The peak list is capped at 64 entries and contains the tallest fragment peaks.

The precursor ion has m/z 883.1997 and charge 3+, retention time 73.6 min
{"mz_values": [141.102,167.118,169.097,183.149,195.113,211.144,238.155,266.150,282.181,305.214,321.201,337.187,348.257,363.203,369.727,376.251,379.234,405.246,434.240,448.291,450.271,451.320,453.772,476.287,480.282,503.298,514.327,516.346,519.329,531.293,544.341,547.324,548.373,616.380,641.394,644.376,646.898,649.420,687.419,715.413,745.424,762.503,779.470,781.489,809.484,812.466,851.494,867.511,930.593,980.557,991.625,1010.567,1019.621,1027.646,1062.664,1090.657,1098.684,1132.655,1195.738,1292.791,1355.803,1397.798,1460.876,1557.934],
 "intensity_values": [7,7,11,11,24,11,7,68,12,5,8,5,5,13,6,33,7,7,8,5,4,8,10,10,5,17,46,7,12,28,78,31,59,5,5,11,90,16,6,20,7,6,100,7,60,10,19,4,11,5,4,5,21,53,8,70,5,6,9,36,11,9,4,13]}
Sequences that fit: {"(tmtpro)-APAPPAPLAPPAPPAPPALTPK(tmtpro)": "99%"}
Modified residues: a TMTpro tag on the N-terminus and a TMTpro tag on K22
Molecular formula: C114[13C]14H205N25[15N]4O30
Monoisotopic mass: 2646.5758 Da
Explained intensity: 85%
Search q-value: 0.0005
Protein: EH domain-binding protein 1 (Ehbp1, Q69ZW3)
Position in protein: 399-420
Protein's organism: Mus musculus
Precursor neutral mass: 2646.577 Da
Ion assignments:
141.102  int. PA-CO
167.118  int. PP-CO
169.097  int. PA
183.149  int. PL-CO
195.113  int. PP
211.144  int. PL
266.150  int. PAP
282.181  int. APL
305.214  intact tag
337.187  int. APPA
348.257  a1
363.203  int. PAPP
376.251  b1
379.234  int. PAPL
434.240  int. PAPPA
450.271  int. PAPLA
451.320  y1
476.287  int. PPAPL
480.282  int. PPALT
514.327  y7(2+)
516.346  a3
531.293  int. PAPPAP
544.341  b3
547.324  int. PPAPLA
548.373  y2
641.394  b4
646.898  y10(2+)
649.420  y3
762.503  y4
779.470  y13(2+)
781.489  a6
809.484  b6
930.593  y6
991.625  a8
1019.621  b8
1027.646  y7
1062.664  a9
1090.657  b9
1098.684  y8
1195.738  y9
1292.791  y10
1355.803  b12
1460.876  y12
1557.934  y13

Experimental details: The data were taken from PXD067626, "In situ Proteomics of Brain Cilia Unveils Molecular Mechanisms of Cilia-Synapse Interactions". The sample is from Mus musculus. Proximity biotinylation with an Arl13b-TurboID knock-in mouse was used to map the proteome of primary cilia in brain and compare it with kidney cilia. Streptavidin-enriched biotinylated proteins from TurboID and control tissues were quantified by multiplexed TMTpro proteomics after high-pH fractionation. Sample details: extract: streptavidin-enriched biotinylated proteins; fraction: fraction 10. Proteins were cut into peptides with trypsin. Precursor fragmentation: HCD.